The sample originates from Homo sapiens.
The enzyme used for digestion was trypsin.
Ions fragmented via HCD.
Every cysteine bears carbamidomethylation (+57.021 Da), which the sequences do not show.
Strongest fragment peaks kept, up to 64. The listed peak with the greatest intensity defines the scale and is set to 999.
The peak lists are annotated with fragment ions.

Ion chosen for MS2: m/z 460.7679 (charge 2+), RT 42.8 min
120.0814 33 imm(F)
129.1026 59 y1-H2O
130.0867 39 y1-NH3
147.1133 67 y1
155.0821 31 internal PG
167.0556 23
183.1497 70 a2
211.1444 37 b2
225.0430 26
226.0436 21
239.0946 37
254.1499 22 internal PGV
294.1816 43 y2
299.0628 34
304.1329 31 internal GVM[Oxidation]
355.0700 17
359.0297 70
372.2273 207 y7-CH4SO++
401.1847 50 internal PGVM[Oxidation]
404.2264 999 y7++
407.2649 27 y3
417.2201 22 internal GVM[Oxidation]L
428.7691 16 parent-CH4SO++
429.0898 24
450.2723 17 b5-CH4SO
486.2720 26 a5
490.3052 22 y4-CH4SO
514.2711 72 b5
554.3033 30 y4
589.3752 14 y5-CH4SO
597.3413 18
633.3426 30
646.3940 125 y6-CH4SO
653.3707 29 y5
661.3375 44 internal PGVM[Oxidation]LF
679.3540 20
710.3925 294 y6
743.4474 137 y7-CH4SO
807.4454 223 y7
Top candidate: LPGVM[Oxidation]LFK
Chance of being right: 99%
Explained intensity: 90% | Protein match: 1-phosphatidylinositol 4,5-bisphosphate phosphodiesterase zeta-1 (PLCZ1, Q86YW0) | Position in protein: 329-336 | Neutral mass: 919.521 Da | Residues the ladder does not order: none